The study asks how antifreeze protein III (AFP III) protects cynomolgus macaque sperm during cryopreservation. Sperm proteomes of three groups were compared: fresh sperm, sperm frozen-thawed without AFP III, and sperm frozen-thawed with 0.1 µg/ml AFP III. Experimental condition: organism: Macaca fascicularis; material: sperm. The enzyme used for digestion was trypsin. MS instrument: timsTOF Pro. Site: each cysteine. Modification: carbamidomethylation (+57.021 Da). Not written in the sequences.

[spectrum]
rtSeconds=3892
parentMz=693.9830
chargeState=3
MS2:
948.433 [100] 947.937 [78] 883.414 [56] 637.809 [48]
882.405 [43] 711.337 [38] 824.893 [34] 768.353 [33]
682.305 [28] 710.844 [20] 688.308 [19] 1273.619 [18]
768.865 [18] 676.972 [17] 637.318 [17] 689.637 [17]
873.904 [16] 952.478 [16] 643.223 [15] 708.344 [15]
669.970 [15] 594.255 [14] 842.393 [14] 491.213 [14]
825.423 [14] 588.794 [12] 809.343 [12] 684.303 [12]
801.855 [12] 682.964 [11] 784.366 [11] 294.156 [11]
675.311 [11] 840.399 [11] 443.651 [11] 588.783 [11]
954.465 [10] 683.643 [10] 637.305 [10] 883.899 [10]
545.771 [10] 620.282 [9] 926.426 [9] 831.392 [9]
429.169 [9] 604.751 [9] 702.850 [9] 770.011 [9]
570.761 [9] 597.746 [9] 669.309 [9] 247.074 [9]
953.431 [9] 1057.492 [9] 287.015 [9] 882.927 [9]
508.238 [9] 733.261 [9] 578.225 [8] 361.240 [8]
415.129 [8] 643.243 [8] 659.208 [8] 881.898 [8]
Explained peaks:
mz,ion
948.433,y(16)++ iso1
947.937,y(16)++
882.405,y(15)++
824.893,y(14)++
768.353,y(13)++
710.844,y(12)++
688.308,prec-NH3+++
1273.619,y(11)
637.318,y(11)++
873.904,y(15)-NH3++
952.478,y(8)
708.344,y(6)
588.794,y(10)++
361.240,y(3)
415.129,b(4)-NH3
643.243,b(6)-NH3
Ranked matches: {"GQMDLDFPSHLMSMETLK": "near certain"}
Calculated monoisotopic mass: 2078.9475 Da; Mass error: -9.8 ppm; Explained intensity: 41%; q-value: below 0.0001; Neutral mass: 2078.927 Da; Stretches of unproven order: G1-Q2, S9-H10, L11-M12, S13-E15, T16-K18